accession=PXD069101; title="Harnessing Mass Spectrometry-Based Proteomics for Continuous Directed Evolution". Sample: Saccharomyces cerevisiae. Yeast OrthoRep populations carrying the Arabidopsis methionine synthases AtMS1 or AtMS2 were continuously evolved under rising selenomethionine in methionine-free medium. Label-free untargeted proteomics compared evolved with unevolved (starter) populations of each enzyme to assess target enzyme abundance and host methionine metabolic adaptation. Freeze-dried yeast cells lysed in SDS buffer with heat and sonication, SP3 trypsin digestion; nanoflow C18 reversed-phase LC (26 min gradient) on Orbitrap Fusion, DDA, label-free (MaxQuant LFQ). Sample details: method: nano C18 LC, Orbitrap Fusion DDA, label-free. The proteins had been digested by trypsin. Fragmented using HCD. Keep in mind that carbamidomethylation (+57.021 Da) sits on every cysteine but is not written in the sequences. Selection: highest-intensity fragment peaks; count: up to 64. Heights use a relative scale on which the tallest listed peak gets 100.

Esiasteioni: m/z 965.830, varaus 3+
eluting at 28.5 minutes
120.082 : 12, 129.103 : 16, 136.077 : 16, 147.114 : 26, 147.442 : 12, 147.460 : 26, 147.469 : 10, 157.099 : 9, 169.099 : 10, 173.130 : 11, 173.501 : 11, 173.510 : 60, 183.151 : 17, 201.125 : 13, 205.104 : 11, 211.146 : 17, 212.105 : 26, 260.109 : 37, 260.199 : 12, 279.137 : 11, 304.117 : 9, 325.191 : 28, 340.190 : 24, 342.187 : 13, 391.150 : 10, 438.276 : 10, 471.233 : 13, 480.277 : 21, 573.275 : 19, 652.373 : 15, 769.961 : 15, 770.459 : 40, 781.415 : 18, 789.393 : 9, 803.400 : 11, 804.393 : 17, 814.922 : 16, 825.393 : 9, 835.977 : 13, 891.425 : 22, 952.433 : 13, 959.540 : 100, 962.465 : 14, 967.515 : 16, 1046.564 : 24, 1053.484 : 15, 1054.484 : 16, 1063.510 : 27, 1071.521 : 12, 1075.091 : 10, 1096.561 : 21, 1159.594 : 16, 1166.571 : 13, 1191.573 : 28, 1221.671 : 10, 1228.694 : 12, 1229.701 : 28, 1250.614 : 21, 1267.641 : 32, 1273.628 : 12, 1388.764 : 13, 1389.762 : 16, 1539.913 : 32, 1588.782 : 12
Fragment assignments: 804.393 -> y7, 891.425 -> y8, 962.465 -> y9, 1063.510 -> y10, 1191.573 -> y11, 814.922 -> y15^2, 1267.641 -> b11, 967.515 -> b17^2, 825.393 -> b7-H2O, 1250.614 -> b11-NH3
Proposed sequence: ELDGNKWPDLVPNLIQTASGEDVQTR
Assignment confidence: toss-up
Could also be: none
Observed mass: 2894.468 Da